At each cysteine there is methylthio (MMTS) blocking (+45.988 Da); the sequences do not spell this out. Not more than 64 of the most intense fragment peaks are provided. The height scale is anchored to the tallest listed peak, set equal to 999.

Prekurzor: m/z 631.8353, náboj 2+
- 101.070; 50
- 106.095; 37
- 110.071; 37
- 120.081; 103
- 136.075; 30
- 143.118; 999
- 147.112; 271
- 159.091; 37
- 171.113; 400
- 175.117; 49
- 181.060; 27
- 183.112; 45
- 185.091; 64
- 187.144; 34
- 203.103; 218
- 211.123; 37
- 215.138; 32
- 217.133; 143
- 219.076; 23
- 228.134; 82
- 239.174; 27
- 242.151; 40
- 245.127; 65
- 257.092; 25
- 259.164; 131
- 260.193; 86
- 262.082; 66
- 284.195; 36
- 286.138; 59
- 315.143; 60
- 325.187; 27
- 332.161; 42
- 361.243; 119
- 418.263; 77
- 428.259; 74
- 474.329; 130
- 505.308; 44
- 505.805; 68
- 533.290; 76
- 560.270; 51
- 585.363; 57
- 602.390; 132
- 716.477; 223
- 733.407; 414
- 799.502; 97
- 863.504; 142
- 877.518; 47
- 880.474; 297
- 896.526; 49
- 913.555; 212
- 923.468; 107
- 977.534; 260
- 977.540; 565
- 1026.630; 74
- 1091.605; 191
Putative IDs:
- GIDPFSLDSLAK [very strong]
Chemical formula: C57H91N13O19; Monoisotopic mass: 1261.6554 Da; Mass error: +0.5 ppm; Backbone bonds with an ion: 7 of 11; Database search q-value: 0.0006
Marked peaks:
- 101.070; 50 unassigned
- 106.095; 37 unassigned
- 110.071; 37 unassigned
- 120.081; 103 imm. F
- 136.075; 30 unassigned
- 143.118; 999 a2
- 147.112; 271 y1
- 159.091; 37 unassigned
- 171.113; 400 b2
- 175.117; 49 unassigned
- 181.060; 27 unassigned
- 183.112; 45 unassigned
- 185.091; 64 unassigned
- 187.144; 34 unassigned
- 203.103; 218 unassigned
- 211.123; 37 unassigned
- 215.138; 32 unassigned
- 217.133; 143 internal PF-CO
- 219.076; 23 unassigned
- 228.134; 82 unassigned
- 239.174; 27 unassigned
- 242.151; 40 unassigned
- 245.127; 65 internal PF
- 257.092; 25 unassigned
- 259.164; 131 unassigned
- 260.193; 86 unassigned
- 262.082; 66 unassigned
- 284.195; 36 unassigned
- 286.138; 59 b3
- 315.143; 60 unassigned
- 325.187; 27 unassigned
- 332.161; 42 internal PFS
- 361.243; 119 unassigned
- 418.263; 77 y4
- 428.259; 74 unassigned
- 474.329; 130 unassigned
- 505.308; 44 unassigned
- 505.805; 68 unassigned
- 533.290; 76 y5
- 560.270; 51 internal PFSLD
- 585.363; 57 unassigned
- 602.390; 132 unassigned
- 716.477; 223 unassigned
- 733.407; 414 y7
- 799.502; 97 unassigned
- 863.504; 142 unassigned
- 877.518; 47 unassigned
- 880.474; 297 y8
- 896.526; 49 unassigned
- 913.555; 212 unassigned
- 923.468; 107 unassigned
- 977.534; 260 y9
- 977.540; 565 unassigned
- 1026.630; 74 unassigned
- 1091.605; 191 unassigned

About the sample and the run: Sample organism: Acipenser baerii. Enzyme used for proteolysis: trypsin. Instrument for these spectra: Orbitrap Exploris 480.